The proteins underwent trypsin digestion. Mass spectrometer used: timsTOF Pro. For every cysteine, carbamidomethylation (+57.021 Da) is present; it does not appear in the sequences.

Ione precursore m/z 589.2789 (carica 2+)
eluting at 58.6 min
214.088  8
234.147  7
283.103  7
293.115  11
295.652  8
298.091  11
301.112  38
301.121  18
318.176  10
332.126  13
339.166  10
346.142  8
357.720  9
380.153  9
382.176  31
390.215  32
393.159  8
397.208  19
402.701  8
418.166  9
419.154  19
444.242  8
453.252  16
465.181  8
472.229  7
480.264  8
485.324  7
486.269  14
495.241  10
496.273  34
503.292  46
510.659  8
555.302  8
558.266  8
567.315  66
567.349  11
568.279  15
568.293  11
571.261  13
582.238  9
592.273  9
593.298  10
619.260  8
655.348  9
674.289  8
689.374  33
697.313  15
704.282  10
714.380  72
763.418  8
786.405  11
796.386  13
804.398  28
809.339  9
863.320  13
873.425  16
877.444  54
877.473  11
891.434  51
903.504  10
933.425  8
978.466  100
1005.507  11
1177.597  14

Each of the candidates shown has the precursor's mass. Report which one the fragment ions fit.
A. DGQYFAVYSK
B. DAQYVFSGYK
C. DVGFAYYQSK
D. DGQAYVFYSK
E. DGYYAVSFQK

A - DGQYFAVYSK. Matched b and y fragment ions: 8 for A, 0 for B, 1 for C, 5 for D and 1 for E.

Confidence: 0.99
Fragment matches:
ion	m/z
y2	234.147
y3	397.208
y4	496.273
y5	567.315
y6	714.380
y7	877.444
y8	1005.507
b3	301.112
b3-H2O	283.103
YFA internal	382.176
Looks chimeric with: SLSSDWISQR/2 at m/z 589.79, with y4 503.292, y5 689.374, y6 804.398, y7 891.434, y8 978.466